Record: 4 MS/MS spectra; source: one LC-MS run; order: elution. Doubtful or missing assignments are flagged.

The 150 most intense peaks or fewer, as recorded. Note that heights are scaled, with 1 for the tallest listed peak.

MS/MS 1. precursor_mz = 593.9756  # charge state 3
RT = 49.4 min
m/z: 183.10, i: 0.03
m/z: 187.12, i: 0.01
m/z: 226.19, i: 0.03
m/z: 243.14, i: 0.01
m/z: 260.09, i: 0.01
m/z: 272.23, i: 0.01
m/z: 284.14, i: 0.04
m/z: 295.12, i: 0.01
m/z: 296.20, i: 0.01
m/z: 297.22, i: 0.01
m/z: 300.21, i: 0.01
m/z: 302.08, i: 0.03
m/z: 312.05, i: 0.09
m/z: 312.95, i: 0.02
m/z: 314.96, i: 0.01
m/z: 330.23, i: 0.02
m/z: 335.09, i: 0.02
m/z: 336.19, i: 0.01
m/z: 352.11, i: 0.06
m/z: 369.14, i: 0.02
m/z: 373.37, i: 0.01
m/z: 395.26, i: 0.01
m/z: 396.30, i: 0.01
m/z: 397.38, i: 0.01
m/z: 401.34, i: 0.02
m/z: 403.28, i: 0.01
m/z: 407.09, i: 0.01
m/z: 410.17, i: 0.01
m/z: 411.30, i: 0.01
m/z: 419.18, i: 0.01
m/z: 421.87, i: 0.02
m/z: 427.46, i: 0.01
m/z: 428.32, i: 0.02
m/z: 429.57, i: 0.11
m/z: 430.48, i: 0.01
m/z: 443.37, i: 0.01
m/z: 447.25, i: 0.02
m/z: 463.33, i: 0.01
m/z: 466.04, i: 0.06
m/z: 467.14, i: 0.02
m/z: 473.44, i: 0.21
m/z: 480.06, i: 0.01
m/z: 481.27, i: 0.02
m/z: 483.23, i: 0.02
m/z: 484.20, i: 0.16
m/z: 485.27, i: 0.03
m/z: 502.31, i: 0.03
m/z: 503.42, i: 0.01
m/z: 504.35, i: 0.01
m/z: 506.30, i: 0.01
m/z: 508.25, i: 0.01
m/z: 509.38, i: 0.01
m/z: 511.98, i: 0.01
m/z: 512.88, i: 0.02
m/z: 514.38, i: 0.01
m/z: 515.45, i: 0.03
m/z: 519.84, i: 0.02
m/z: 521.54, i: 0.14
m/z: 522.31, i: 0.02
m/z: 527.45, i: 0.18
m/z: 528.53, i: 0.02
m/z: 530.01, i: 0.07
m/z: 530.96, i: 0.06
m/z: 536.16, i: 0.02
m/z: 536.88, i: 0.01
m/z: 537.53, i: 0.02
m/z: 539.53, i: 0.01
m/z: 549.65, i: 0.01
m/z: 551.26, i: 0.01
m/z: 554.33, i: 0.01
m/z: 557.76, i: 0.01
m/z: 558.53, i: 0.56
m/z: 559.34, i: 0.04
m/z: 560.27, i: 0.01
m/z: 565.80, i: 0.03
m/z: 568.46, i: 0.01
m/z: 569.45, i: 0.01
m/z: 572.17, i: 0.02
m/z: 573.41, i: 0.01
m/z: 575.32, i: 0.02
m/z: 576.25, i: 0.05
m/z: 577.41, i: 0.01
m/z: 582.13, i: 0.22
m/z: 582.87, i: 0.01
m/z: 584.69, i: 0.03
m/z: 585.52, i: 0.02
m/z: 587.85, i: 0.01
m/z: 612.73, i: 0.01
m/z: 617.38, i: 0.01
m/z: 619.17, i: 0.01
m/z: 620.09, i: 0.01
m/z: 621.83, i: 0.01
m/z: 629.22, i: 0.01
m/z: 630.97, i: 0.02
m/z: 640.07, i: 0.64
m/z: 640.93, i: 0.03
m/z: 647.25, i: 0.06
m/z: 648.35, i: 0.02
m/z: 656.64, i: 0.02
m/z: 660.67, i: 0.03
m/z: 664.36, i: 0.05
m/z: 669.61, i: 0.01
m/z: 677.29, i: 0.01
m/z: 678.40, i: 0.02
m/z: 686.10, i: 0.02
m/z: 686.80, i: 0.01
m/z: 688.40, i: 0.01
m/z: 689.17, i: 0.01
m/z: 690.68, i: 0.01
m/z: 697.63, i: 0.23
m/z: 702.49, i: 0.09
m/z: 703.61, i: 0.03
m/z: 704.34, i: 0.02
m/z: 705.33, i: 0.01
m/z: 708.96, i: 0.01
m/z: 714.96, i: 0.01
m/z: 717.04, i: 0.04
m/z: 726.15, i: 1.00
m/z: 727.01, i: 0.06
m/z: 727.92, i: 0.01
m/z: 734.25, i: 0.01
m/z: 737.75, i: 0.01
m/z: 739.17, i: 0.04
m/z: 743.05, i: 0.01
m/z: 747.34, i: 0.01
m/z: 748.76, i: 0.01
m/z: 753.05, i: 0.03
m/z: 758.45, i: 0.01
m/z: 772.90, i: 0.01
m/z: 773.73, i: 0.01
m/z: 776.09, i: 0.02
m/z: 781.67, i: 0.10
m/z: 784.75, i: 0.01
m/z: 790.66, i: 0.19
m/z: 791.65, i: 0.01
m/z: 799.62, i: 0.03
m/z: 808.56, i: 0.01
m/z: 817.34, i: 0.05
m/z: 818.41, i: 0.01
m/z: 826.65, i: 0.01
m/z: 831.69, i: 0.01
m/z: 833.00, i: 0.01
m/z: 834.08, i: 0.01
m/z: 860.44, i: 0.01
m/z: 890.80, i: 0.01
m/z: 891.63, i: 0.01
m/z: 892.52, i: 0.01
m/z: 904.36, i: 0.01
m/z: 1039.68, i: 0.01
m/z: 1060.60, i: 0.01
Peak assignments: 702.49 y6 | 473.44 y8^2 | 530.01 y9^2 | 558.53 y10^2 | 697.63 y12^2 | 726.15 y13^2 | 790.66 y14^2 | 527.45 y14^3 | 781.67 y14-H2O^2 | 183.10 b2-H2O | 312.05 b3-H2O | 369.14 b4-H2O | 647.25 b6-H2O | 302.08 a3 | 484.20 b5-H2O or y4-H2O | 640.07 y11^2 or b12^2 | 648.35 b6-H2O iso1 | 703.61 y6 iso1
Call: EAEGDYGLSRLSELIK (99%)
Intensity explained: 59%

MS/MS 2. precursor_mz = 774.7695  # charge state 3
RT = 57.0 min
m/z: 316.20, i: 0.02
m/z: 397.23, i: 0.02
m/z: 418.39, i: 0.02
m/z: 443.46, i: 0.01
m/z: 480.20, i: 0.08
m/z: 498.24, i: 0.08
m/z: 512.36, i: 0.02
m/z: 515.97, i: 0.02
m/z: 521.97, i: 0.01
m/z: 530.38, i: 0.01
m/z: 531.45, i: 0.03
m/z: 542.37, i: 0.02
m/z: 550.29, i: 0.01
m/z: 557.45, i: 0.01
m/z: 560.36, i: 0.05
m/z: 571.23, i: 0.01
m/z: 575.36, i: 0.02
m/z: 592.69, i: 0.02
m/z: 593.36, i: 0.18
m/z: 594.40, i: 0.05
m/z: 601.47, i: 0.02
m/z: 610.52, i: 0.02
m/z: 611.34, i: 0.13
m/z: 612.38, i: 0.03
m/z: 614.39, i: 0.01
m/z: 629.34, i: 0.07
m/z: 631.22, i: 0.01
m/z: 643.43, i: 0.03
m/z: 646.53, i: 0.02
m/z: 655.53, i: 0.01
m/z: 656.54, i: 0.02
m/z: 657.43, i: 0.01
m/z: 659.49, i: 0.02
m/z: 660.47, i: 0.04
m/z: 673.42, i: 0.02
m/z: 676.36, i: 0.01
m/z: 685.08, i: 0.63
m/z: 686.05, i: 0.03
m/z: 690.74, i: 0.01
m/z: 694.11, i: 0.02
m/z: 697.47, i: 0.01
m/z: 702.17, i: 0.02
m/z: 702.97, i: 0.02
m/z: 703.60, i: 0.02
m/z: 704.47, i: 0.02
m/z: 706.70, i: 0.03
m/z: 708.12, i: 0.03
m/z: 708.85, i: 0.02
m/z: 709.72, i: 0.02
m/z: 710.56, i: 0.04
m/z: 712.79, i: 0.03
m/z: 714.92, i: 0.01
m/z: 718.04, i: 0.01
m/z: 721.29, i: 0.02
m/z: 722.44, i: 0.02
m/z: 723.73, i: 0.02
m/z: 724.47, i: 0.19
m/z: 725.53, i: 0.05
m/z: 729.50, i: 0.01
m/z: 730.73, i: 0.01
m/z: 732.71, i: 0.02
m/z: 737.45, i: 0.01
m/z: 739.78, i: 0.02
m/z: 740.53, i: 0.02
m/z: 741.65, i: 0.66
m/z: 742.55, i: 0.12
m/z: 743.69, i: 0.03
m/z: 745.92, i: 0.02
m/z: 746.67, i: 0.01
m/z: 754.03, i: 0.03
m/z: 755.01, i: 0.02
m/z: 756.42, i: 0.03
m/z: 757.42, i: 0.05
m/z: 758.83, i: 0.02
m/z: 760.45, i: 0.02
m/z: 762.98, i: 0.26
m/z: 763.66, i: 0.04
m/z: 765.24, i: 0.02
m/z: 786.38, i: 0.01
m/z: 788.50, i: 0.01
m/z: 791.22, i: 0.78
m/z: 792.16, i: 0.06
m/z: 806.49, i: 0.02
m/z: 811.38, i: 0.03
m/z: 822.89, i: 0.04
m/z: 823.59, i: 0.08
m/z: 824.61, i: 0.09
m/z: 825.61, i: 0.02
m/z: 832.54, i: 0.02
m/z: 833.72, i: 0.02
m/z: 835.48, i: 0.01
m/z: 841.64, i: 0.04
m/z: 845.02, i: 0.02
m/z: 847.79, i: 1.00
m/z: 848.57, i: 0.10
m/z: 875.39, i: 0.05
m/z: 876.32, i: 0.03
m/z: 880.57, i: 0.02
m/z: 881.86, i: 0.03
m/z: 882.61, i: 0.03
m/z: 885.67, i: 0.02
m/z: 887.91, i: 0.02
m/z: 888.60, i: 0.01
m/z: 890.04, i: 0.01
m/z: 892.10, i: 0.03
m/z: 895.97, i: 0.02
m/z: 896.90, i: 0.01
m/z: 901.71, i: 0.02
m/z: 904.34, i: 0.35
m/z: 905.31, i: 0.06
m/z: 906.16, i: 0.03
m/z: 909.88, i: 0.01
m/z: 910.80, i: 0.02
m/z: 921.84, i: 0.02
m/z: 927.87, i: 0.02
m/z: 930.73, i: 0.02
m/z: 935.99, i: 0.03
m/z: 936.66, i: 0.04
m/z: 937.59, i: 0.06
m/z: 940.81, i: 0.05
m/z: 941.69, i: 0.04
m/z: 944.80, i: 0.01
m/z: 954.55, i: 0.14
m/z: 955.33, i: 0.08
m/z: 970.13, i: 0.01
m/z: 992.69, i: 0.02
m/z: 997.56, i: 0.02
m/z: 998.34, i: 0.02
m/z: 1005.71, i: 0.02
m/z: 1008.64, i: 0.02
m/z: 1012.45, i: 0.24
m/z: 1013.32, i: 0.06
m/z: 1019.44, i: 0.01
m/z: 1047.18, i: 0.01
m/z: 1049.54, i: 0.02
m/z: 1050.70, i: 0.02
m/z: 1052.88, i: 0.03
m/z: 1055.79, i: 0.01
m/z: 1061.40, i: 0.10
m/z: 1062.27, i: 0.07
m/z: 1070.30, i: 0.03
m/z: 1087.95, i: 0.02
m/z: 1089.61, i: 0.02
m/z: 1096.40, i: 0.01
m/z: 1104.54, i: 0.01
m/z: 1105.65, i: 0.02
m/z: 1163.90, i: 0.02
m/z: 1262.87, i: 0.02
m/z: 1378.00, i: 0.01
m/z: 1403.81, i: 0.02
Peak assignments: 531.45 y4 | 660.47 y5 | 685.08 y11^2 | 741.65 y12^2 | 791.22 y13^2 | 847.79 y14^2 | 904.34 y15^2 | 1012.45 y17^2 | 1061.40 y18^2 | 629.34 b6 | 841.64 b8 | 498.24 b5-H2O | 611.34 b6-H2O | 724.47 b7-H2O | 936.66 b9-H2O | 954.55 b9 or y16^2 | 612.38 b6-H2O iso1 | 725.53 b7-H2O iso1
Call: EAVDTLIVIPNDRILEIVD[Carbamidomethyl]K (60%); alternatively EAVDTLIVIPNDRILE[Carbamidomethyl]IVDK (10%)

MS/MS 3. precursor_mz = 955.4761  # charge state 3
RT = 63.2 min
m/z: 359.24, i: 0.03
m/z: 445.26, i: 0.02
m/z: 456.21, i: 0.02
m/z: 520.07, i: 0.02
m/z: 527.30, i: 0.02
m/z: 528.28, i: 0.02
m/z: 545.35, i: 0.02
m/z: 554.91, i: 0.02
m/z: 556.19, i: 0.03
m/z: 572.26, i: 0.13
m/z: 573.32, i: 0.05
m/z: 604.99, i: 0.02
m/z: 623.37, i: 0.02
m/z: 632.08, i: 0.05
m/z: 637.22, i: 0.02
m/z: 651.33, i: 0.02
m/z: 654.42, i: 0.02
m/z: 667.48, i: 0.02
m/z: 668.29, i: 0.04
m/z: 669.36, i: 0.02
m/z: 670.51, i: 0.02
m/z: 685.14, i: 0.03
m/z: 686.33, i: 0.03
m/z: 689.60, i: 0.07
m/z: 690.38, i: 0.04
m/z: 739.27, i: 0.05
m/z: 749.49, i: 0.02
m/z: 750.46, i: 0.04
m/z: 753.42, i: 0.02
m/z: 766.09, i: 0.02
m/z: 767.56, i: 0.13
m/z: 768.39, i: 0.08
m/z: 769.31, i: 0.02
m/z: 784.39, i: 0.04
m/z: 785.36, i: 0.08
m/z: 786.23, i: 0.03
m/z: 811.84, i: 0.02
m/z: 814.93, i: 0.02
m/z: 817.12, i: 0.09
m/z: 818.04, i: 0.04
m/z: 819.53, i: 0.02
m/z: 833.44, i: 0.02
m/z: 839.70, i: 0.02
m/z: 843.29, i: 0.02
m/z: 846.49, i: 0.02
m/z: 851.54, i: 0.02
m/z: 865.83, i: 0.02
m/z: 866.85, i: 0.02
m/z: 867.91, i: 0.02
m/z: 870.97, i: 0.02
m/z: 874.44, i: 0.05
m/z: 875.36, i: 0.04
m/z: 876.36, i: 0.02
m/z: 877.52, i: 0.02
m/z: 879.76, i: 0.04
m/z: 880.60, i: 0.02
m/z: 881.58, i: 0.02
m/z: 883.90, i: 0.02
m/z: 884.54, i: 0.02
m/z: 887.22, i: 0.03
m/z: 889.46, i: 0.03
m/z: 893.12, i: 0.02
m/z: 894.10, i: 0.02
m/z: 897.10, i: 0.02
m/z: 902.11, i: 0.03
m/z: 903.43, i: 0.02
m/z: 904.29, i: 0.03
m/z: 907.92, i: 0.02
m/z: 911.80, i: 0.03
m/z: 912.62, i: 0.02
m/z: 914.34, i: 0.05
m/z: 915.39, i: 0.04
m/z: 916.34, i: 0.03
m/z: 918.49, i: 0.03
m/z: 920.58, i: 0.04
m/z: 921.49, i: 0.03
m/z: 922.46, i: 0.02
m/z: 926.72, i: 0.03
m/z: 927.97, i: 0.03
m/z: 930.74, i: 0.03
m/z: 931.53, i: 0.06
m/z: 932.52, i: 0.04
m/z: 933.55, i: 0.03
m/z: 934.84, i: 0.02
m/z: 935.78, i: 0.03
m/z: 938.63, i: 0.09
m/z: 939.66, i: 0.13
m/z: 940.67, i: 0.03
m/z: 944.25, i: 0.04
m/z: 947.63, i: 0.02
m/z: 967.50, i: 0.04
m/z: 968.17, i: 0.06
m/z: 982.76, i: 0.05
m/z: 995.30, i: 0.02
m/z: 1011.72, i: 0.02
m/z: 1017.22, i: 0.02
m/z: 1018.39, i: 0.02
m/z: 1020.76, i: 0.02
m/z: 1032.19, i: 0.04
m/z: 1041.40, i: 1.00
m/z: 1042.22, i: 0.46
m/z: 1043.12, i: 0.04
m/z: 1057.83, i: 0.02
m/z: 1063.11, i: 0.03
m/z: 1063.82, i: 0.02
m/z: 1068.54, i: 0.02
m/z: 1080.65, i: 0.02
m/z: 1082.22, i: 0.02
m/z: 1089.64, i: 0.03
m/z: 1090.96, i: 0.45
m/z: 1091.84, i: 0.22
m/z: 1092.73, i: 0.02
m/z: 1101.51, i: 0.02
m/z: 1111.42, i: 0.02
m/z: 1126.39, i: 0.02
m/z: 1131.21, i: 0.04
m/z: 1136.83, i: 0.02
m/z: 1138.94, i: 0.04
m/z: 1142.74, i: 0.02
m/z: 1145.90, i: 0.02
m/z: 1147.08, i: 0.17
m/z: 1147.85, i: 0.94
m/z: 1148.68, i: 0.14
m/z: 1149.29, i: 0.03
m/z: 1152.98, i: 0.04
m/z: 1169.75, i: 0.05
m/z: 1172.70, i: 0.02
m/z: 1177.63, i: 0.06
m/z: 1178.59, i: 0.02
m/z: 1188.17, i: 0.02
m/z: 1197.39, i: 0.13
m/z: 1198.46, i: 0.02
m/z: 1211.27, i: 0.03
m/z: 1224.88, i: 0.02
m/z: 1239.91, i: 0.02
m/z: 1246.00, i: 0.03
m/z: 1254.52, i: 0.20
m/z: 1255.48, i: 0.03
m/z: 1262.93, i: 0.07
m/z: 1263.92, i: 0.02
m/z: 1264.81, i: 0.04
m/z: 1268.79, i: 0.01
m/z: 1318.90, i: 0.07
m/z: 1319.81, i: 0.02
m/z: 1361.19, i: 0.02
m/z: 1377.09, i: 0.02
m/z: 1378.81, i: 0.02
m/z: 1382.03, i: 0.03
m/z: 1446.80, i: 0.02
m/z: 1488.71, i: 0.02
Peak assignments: 767.56 y15^2 | 817.12 y16^2 | 1041.40 y20^2 | 1090.96 y21^2 | 1147.08 y22^2 | 359.24 b3 | 572.26 b5 | 784.39 b7 | 931.53 b8 | 573.32 b5 iso1 | 932.52 b8 iso1
Call: NDENVLVFGEDVGVN[Deamidated]GGVFRATEGLQK (75%); alternatively NDENVLVFGEDVGVNGGVFRATEGLQ[Deamidated]K (10%)

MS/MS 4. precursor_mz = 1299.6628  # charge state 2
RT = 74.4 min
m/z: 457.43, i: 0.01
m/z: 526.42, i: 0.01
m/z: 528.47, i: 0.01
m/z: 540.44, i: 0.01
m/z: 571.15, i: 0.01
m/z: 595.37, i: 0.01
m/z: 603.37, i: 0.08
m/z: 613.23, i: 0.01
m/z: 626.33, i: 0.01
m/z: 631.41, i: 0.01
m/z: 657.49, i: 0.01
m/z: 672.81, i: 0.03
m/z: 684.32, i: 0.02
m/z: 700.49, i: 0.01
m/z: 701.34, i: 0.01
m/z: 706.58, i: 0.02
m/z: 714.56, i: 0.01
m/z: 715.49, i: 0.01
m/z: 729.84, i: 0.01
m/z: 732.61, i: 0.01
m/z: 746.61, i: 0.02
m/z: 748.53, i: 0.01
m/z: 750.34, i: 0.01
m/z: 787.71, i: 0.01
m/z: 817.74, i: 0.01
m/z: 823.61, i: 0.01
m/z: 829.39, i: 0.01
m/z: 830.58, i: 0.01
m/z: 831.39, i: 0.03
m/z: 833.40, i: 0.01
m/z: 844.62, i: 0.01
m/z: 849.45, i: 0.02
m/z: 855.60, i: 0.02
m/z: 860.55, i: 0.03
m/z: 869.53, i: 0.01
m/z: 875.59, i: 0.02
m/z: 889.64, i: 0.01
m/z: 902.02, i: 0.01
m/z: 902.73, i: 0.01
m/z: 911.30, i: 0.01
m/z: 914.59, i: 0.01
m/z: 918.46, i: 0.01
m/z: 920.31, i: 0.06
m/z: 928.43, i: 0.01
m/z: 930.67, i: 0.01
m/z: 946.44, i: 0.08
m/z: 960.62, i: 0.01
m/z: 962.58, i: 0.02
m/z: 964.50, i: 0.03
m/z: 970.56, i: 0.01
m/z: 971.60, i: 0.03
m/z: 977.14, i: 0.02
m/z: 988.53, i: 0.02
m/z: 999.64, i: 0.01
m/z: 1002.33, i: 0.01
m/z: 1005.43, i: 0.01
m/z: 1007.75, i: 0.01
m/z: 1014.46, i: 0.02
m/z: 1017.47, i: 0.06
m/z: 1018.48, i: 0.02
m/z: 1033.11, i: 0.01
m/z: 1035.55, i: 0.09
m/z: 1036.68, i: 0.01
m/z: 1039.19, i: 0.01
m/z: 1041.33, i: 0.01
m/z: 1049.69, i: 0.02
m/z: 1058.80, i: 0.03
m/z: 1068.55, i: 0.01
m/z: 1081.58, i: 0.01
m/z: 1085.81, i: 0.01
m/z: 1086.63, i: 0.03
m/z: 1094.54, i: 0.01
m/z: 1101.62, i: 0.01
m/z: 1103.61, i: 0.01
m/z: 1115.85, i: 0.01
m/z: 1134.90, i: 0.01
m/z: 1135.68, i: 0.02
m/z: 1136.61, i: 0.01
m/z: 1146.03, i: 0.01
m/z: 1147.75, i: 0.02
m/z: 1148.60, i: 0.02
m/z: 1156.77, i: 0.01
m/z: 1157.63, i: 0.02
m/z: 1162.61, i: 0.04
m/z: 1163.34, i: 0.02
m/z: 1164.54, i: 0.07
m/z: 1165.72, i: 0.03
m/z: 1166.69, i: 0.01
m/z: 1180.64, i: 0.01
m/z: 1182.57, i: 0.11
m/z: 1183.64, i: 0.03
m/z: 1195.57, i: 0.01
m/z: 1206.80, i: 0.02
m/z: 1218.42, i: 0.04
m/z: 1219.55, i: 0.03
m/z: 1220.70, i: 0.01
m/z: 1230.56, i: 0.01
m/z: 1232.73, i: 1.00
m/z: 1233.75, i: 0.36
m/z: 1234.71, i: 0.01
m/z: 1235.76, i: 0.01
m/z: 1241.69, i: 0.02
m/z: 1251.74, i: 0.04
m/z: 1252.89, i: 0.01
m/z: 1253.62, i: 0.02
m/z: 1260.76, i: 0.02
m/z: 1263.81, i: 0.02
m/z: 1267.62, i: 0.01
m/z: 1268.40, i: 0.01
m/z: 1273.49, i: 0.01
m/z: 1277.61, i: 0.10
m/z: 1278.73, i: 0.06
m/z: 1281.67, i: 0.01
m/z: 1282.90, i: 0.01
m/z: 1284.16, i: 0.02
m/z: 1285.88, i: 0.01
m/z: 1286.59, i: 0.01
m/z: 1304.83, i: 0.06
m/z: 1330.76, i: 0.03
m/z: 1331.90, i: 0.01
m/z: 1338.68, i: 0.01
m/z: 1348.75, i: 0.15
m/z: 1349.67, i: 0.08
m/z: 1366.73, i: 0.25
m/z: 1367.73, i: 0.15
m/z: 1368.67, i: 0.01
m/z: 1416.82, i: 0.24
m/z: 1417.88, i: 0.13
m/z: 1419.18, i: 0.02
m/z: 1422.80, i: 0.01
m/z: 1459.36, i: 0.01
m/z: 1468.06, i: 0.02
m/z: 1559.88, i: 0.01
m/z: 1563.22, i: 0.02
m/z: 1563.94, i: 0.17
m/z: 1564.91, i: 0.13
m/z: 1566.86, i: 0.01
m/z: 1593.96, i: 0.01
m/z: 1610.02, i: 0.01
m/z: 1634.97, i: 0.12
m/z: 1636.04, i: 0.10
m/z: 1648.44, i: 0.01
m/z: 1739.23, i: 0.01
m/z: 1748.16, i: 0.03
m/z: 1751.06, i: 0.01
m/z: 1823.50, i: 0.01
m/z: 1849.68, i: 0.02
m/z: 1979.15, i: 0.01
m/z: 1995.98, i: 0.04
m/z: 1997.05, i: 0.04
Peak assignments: 860.55 y7 | 988.53 y8 | 1135.68 y9 | 1232.73 y10 | 1416.82 y12 | 1563.94 y13 | 1634.97 y14 | 1748.16 y15 | 964.50 b9 | 1035.55 b10 | 1182.57 b11 | 1366.73 b13 | 1995.98 b18 | 971.60 y8-NH3 | 946.44 b9-H2O | 1017.47 b10-H2O | 1164.54 b11-H2O | 1277.61 b12-H2O | 1348.75 b13-H2O | 603.37 y5 or b6-H2O | 1018.48 b10-H2O iso1 | 1036.68 b10 iso1 | 1136.61 y9 iso1 | 1165.72 b11-H2O iso1 | 1183.64 b11 iso1 | 1233.75 y10 iso1 | 1278.73 b12-H2O iso1 | 1349.67 b13-H2O iso1 | 1367.73 b13 iso1 | 1417.88 y12 iso1 | 1564.91 y13 iso1 | 1636.04 y14 iso1 | 1997.05 b18 iso1
Call: DFASAEETLAFLAPFQQEPLFVK (90%)
Intensity explained: 68%

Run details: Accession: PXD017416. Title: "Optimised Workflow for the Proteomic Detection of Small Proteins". The sample originates from Bacillus subtilis subsp. subtilis str. 168. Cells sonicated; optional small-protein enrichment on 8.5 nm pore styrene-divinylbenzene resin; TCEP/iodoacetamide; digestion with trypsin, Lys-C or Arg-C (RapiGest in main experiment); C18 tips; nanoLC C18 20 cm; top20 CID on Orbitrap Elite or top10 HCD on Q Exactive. Recorded for this sample: strain: 168 trp+; material: cells (intracellular proteins); extract: Lys-C digest; method: LTQ Orbitrap Elite, CID. Peptides were produced with trypsin as the protease. The spectra were recorded with CID fragmentation. Fragment tolerance: 0.5 m/z.